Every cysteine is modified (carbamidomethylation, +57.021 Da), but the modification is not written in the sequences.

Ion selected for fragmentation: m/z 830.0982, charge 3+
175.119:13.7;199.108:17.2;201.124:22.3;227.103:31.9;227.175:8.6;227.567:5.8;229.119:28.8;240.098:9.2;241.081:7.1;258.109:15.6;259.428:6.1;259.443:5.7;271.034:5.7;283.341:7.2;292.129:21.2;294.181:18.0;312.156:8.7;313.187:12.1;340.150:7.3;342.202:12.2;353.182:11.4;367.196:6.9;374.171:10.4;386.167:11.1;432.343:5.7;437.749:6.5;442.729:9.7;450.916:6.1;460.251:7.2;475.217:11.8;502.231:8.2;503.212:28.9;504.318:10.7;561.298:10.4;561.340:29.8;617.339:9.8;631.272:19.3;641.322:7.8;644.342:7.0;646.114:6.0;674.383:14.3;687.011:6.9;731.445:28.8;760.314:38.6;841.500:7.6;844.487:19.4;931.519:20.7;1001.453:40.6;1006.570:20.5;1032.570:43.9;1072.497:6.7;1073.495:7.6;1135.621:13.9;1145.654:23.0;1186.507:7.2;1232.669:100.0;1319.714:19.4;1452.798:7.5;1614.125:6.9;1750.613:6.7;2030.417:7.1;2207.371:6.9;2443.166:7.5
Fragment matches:
294.18 y2 +FK
504.32 y4 +PL
561.34 y5 +G
731.45 y7 +GL
1006.57 y9 +FQ
1135.62 y10 +E
1232.67 y11 +P
340.15 b3 +(-17.03)-QDI
503.21 b4 +Y
631.27 b5 +Q
760.31 b6 +E
1001.45 b8 +QL
1072.50 b9 +A
312.16 a3
475.22 a4
313.19 int. QLA
374.17 int. PEF
386.17 int. QEQ
502.23 int. PEFQ
1073.50 b9 13C
Putative peptide: (-17.03)-QDIYQEQLAAIPEFQGLGPLFK
Estimated probability: 0.99
Modified residues: cyclisation to pyroglutamate on the N-terminus | Molecular formula: C117H174N26O34 | Error: +1.7 ppm | Cleavages seen: 13 of 21 | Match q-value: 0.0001 | Protein: Coatomer subunit gamma (copg2, A0A8C4I4I6)
Further peaks fit a co-eluting peptide: DLISSLTSGLLTIGDR/2 at m/z 830.96, with y1 175.12, b2 229.12, b3 342.20, y4 460.25, y5 561.30, y6 674.38, y8 844.49, y9 931.52, y10 1032.57, y11 1145.65, y13 1319.71

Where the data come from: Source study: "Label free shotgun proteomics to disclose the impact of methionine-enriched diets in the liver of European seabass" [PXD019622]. Species of origin: Dicentrarchus labrax. Liver protein extracted in urea/thiourea/CHAPS, 2-D cleanup, SP3 preparation, Trypsin/LysC digestion; nanoLC on 50 cm C18 EASY-Spray column coupled to Q Exactive, positive DDA top-10 HCD; TOP3 precursor-intensity label-free quantification. Conditions of this sample: material: liver; time: 85 days of feeding. Digestion: trypsin. Analysis was carried out on Q Exactive.